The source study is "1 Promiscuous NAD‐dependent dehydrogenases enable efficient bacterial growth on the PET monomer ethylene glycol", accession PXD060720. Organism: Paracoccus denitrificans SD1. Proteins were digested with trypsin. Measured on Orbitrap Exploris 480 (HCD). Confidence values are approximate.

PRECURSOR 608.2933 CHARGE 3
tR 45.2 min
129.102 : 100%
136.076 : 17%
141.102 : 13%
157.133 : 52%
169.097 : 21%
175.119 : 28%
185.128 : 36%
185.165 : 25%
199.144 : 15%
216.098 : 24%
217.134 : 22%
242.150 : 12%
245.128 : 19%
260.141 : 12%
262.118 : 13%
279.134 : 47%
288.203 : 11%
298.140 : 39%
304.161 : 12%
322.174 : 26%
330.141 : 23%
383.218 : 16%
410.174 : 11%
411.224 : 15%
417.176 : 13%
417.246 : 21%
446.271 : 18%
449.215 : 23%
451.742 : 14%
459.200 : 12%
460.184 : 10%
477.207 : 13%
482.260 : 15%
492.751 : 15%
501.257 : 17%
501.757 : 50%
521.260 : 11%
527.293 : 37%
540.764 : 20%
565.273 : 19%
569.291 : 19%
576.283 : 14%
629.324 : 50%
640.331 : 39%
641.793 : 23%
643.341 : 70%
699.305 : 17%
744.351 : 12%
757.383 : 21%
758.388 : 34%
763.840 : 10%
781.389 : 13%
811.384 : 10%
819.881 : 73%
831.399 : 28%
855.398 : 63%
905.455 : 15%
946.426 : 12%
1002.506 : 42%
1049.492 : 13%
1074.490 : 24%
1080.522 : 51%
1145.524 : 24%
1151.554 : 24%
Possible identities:
1. IAGALDHAQDGMPEERI (99%)
Modifications: none
Theoretical neutral mass: 1821.8679 Da
Matched intensity: 31%
Bond coverage: 13 of 16
Protein match: Coenzyme A biosynthesis bifunctional protein CoaBC (coaBC, A1B934)
Location: 420-436
Taxon: Paracoccus denitrificans
Fragment matches:
157.133	a2
185.128	b2
242.150	b3
288.203	y2
322.174	y5++
417.246	y3
641.793	y11++
643.341	y5
699.305	y12++
819.881	y15++
831.399	y7
855.398	y16++
946.426	y8
1049.492	b11
1074.490	y9
1145.524	y10